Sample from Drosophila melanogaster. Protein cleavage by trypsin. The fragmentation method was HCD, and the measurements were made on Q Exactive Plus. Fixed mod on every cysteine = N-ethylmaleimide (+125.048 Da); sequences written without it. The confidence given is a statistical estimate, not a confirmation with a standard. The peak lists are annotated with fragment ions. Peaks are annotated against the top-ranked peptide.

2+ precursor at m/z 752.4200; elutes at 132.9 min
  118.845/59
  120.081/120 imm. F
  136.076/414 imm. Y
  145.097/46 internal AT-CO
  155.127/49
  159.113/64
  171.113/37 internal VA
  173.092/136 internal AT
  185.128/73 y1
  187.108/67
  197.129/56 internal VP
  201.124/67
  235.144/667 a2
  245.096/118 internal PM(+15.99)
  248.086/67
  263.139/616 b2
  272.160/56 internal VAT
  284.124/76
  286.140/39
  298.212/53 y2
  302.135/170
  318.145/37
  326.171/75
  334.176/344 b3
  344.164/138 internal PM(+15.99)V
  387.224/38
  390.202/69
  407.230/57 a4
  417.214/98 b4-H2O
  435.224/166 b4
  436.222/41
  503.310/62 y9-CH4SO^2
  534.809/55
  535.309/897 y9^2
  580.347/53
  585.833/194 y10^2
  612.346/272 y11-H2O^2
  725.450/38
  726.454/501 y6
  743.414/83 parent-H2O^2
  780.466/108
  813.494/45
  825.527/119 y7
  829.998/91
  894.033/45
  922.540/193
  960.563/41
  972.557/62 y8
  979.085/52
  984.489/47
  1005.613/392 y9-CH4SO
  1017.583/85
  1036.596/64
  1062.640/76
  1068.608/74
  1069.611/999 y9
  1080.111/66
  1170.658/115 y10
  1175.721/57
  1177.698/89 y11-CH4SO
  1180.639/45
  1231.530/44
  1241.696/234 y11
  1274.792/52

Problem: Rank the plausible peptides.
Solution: YVATPM(+15.99)VPFAILR(+10.01)
Probability correct: 0.99

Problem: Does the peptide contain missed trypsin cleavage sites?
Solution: The peptide contains none.

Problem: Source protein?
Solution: AT28824p (Pgm2a, Q86NU8), residues 165 to 177.

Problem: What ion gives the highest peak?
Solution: The m/z 1069.611 peak is y9, meaning the last 9 residues (PMVPFAILR), charge 1+.